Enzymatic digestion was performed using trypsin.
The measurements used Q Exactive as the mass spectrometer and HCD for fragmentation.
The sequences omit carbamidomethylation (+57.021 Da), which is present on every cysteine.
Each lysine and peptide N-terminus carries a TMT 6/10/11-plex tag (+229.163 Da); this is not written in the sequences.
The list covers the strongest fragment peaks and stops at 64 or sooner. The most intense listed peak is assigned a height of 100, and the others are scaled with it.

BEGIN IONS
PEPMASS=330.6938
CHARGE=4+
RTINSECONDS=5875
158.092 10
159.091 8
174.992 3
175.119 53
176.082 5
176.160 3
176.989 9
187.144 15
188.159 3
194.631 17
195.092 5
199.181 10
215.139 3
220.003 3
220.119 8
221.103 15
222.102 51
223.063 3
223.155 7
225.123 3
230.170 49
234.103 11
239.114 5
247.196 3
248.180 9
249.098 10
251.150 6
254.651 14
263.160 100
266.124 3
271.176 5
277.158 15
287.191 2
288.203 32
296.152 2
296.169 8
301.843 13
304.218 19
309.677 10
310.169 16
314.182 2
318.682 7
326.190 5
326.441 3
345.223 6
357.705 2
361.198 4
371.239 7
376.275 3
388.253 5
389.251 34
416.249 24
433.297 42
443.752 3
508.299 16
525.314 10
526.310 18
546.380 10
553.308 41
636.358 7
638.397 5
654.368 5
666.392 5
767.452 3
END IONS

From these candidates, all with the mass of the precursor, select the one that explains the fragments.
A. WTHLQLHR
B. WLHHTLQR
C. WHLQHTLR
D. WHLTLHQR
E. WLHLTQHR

(C)

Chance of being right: 0.99
Peak annotations: y1 at 175.119, tag ion at 230.170, b2 at 553.308, y3 at 389.251, y2 at 288.203, b1 at 416.249, y4 at 526.310, y4-H2O at 508.299, internal HT-H2O at 221.103, b2 2+ at 277.158, internal TL-CO at 187.144, y4-H2O 2+ at 254.651, y1-NH3 at 158.092, a2 at 525.314, immonium W at 159.091, internal HL-CO at 223.155, y3-H2O at 371.239, y5-H2O at 636.358, y5-H2O 2+ at 318.682, internal HL at 251.150, y5 at 654.368, a1 at 388.253, b3 at 666.392, parent-H2O 4+ at 326.190, a3 at 638.397, y2-NH3 at 271.176, internal HT at 239.114, internal QH at 266.124, y7-H2O 2+ at 443.752, y6 at 767.452, internal TL at 215.139, parent-NH3 4+ at 326.441